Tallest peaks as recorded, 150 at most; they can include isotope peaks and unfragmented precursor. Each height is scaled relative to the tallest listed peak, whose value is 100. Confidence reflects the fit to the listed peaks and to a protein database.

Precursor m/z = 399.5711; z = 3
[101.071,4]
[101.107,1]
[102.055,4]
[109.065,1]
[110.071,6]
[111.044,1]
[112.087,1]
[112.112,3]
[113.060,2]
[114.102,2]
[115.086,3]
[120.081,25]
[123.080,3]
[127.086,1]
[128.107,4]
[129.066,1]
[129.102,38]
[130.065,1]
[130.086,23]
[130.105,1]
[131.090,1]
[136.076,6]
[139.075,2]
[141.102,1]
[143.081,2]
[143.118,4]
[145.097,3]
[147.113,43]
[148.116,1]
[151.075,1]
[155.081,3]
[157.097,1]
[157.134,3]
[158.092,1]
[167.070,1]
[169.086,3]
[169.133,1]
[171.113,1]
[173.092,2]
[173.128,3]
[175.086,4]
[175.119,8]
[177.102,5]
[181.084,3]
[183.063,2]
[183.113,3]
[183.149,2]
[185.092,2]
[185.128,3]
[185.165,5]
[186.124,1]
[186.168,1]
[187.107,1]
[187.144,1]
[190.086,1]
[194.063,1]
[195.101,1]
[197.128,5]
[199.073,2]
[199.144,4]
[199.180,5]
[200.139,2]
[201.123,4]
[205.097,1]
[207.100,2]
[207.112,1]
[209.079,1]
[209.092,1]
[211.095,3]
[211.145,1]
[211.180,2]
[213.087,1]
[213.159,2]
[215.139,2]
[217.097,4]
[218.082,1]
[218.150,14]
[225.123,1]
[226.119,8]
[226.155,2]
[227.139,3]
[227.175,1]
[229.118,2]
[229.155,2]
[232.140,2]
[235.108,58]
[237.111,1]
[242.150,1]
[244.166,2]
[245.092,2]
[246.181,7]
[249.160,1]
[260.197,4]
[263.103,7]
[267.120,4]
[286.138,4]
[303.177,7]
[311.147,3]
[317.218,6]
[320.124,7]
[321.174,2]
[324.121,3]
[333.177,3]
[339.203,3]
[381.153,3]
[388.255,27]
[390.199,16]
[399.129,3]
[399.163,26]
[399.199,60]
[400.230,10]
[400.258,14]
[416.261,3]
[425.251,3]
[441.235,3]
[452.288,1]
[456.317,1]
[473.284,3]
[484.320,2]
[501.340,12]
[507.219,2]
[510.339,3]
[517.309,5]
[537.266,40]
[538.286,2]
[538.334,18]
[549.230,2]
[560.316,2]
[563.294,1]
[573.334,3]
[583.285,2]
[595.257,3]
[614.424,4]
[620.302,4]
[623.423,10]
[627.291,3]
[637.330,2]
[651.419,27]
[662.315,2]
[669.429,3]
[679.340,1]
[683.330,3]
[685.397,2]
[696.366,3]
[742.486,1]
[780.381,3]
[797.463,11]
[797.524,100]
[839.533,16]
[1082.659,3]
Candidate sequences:
1) NDKPQLLAAVK - almost certain
Formula: C53H93N15O16; Theoretical neutral mass: 1195.6925 Da; Precursor error: -0.8 ppm; Explained intensity: 21%; Bonds covered: 10 of 10; Precursor neutral mass: 1195.691 Da
Assigned peaks: y1 147.11; y1-H2O 129.10; y4 388.26; y1-NH3 130.09; y8 839.53; y5 501.34; y2 246.18; y3 317.22; immonium Q 101.07; y6 614.42; b6 696.37; y10 1082.66; b5 583.29; y2-NH3 229.16; y9 2+ 484.32; y1 iso1 148.12; immonium K 101.11; y7 742.49; y1-H2O iso1 130.11; b6-NH3 679.34; y1-NH3 iso1 131.09

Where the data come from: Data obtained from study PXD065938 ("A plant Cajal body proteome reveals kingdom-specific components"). The material is from Nicotiana benthamiana. The sample: material: leaf nuclear fractions and isolated Cajal bodies; extract: fluorescence-activated sorted nuclei and particles, crosslink reversed; method: label-free, Orbitrap Exploris 480, top20 HCD; pooled peak list. Enzyme: trypsin. Peaks come from MaxQuant's processed lists, in which most multiply charged fragments are given as 1+.